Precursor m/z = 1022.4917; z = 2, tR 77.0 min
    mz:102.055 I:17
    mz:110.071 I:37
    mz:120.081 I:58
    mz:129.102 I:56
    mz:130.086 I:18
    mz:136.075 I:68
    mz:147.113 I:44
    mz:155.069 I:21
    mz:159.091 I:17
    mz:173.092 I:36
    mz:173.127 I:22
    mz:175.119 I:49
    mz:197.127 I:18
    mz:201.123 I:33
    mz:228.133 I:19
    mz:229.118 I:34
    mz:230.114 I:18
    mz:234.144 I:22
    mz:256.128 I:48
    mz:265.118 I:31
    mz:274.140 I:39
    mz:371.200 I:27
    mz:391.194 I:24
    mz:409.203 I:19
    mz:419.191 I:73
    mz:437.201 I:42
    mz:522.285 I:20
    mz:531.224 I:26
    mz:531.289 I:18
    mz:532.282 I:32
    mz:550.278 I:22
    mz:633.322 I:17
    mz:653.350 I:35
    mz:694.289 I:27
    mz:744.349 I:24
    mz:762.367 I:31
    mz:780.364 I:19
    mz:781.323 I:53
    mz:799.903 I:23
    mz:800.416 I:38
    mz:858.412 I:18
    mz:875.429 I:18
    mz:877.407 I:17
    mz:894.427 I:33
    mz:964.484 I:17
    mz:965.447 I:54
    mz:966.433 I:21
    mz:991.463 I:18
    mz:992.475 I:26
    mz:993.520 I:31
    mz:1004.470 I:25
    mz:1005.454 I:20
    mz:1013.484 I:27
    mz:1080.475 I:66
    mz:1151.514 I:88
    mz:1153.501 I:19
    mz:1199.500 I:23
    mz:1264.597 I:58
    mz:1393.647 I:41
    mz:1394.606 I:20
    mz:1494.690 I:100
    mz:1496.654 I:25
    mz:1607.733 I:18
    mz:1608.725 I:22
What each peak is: 102.055: immonium E; 110.071: immonium H; 129.102: y1-H2O; 130.086: y1-NH3; 136.075: immonium Y; 147.113: y1; 173.092: b2; 173.127: internal LS-CO; 201.123: internal LS; 234.144: y2; 256.128: b3-H2O; 265.118: internal TY; 274.140: b3; 371.200: y3; 419.191: b4-H2O; 437.201: b4; 532.282: b5-H2O; 550.278: b5; 633.322: b6-H2O; 694.289: y5; 762.367: b7-H2O; 780.364: b7; 781.323: y6; 877.407: y15-NH3(2+); 894.427: y7; 964.484: b9; 965.447: y8; 1013.484: prec-H2O(2+); 1080.475: y9; 1151.514: y10; 1264.597: y11; 1393.647: y12; 1494.690: y13
Sequence: TATYITELAN[Deamidated]ALSYC[Carbamidomethyl]HSK
Estimated confidence: 0.98
Elemental formula: C89H138N22O31S
Backbone bonds with an ion: 15 of 17
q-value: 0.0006
From protein: Aurora kinase A (AURKA, O14965)
Protein's organism: Homo sapiens
Observed mass: 2042.969 Da

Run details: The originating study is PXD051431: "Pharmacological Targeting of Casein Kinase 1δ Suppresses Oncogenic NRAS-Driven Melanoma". Taxonomy: Homo sapiens. Sample conditions: material: cells; treatment: bait: FLAG-S-USP46; extract: tandem affinity purification (anti-FLAG then S-protein). For digestion, trypsin was used. Mass spectrometer: Q Exactive. Fragmentation method: HCD.